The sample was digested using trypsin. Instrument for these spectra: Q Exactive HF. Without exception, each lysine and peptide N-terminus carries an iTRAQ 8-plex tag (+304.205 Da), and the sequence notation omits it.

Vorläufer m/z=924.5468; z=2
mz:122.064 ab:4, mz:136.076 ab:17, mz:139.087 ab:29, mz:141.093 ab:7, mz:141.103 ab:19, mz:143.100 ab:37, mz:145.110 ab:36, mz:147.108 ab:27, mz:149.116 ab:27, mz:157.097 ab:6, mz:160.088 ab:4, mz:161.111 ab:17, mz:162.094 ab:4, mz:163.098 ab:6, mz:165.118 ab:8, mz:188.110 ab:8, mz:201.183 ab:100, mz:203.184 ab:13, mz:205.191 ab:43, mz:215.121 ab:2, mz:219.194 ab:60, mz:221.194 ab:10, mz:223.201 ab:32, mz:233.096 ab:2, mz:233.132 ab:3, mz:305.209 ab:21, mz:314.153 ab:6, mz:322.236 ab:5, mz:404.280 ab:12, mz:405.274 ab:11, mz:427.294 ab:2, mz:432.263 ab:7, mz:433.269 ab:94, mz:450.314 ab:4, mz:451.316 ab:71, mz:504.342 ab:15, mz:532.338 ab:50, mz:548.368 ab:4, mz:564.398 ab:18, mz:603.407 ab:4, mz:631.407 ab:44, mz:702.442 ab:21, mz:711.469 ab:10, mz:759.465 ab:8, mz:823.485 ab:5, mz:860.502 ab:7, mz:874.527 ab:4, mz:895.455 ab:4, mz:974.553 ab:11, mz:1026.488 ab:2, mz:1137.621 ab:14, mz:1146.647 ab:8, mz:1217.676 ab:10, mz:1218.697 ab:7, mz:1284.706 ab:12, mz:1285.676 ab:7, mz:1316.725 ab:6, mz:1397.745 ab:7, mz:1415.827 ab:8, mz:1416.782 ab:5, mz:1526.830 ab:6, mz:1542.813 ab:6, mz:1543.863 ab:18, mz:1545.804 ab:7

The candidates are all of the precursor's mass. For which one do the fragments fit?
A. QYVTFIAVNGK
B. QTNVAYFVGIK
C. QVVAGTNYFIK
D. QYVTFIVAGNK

Which one? C, QVVAGTNYFIK.

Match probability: 99%
Fragment annotation: {"b1": 433.269, "y1": 451.316, "b2": 532.338, "b3": 631.407, "cleaved tag": 305.209, "b4": 702.442, "y2": 564.398, "Imm-Y": 136.076, "a2": 504.342, "b8": 1137.621, "b7": 974.553, "a1": 405.274, "y8": 1217.676, "y3": 711.469, "b5": 759.465, "y10": 1415.827, "y7": 1146.647, "b6": 860.502, "y4": 874.527, "a3": 603.407}